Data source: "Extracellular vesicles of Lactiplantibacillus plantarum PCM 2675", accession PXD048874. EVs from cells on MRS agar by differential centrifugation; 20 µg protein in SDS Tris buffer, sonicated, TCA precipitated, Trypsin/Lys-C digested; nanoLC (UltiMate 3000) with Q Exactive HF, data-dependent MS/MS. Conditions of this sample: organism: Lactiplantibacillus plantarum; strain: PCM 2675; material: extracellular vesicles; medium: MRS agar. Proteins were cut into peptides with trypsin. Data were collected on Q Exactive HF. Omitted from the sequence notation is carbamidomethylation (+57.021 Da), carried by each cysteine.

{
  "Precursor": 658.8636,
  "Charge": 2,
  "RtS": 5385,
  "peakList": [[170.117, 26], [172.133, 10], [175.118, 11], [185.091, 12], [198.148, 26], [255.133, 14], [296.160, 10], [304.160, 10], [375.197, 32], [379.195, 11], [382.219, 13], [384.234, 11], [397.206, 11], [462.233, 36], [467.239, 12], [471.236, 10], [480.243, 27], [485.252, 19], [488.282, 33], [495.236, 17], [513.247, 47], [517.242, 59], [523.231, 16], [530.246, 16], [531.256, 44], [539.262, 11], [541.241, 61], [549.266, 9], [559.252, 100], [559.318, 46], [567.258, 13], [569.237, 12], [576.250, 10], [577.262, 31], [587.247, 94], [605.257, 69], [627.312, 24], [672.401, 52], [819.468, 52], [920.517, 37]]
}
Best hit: [-17.0265]-QALTTFLAIAER (99%)
Formula: C60H97N15O18 | Mass error: -0.7 ppm | Explained intensity: 31% | Bonds covered: 9 of 11
Annotation: 175.118 y1; 296.160 b3; 304.160 y2; 375.197 y3; 379.195 b4-H2O; 397.206 b4; 480.243 b5-H2O; 488.282 y4; 559.318 y5; 627.312 b6-H2O; 672.401 y6; 819.468 y7; 920.517 y8